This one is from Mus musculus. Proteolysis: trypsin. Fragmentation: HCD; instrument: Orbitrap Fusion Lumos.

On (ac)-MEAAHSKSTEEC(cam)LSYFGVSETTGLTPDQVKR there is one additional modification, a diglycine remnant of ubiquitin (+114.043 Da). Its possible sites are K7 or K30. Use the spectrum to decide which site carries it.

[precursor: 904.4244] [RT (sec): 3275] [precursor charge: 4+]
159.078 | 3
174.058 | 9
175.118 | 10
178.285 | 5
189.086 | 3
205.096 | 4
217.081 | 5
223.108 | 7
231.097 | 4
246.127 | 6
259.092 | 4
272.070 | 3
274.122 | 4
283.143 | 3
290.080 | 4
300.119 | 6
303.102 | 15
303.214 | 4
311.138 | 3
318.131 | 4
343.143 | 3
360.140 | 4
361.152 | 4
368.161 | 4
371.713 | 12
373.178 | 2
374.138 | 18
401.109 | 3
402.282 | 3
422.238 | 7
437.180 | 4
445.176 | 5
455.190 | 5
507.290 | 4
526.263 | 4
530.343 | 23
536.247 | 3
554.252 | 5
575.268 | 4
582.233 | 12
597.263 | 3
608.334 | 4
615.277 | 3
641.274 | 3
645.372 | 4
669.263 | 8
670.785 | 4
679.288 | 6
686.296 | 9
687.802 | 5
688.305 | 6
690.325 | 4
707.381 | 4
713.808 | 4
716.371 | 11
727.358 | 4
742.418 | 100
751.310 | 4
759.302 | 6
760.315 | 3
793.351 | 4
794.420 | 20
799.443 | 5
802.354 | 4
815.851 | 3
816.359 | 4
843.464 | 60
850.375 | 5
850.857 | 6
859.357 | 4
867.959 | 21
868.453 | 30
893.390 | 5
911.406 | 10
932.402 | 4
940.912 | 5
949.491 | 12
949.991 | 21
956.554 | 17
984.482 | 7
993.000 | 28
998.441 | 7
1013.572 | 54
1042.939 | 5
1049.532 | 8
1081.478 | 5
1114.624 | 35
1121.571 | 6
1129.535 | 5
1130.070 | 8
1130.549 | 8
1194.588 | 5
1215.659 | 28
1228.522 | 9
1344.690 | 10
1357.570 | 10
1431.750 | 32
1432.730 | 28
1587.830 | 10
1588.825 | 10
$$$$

It is on K7, making the peptide (ac)-MEAAHSK(gg)STEEC(cam)LSYFGVSETTGLTPDQVKR. y6 at 742.418, y7 at 843.464 and y9 at 1013.572 can be explained by K7 but not by K30.

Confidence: high, 99%
Ion assignments:
742.418  y6
843.464  y7
1013.572  y9
1114.624  y10
1431.750  y13
1215.659  y11
993.000  y18++
530.343  y4
949.991  y17++ iso1
867.959  y16++
794.420  y15++
374.138  b3
956.554  y8
303.102  b2
949.491  y17++
371.713  y6++
582.233  b5
716.371  y13++
1588.825  y15 iso1
175.118  y1
911.406  b7
1357.570  b11
1587.830  y15
1344.690  y12
1228.522  b10
174.058  b1
1049.532  y19++
669.263  b6
984.482  y18-NH3++
422.238  y7++
998.441  b8
850.857  b14-NH3++
679.288  b11++
300.119  int(STE-H2O)
246.127  int(C(cam)L-CO)
759.302  b12++
1042.939  b17++
445.176  b4
455.190  int(SYFG)
217.081  int(SE)
1081.478  b9-H2O
893.390  b7-H2O
303.214  y2
608.334  y11++
645.372  y5
368.161  int(YFG)
670.785  b11-NH3++
274.122  int(C(cam)L)
231.097  int(TE)
360.140  int(TEE)
205.096  int(FG)
816.359  b13++ iso1
318.131  int(STE)
361.152  int(C(cam)LS)
859.357  b14++
707.381  y13-H2O++
259.092  int(EE)
507.290  y9++
290.080  int(EC(cam))
402.282  y3
189.086  int(ST)
159.078  int(TG)
272.070  int(EC(cam)-H2O)
283.143  int(YF-CO)
641.274  a6
311.138  int(YF)
343.143  int(C(cam)LS-H2O)
815.851  b13++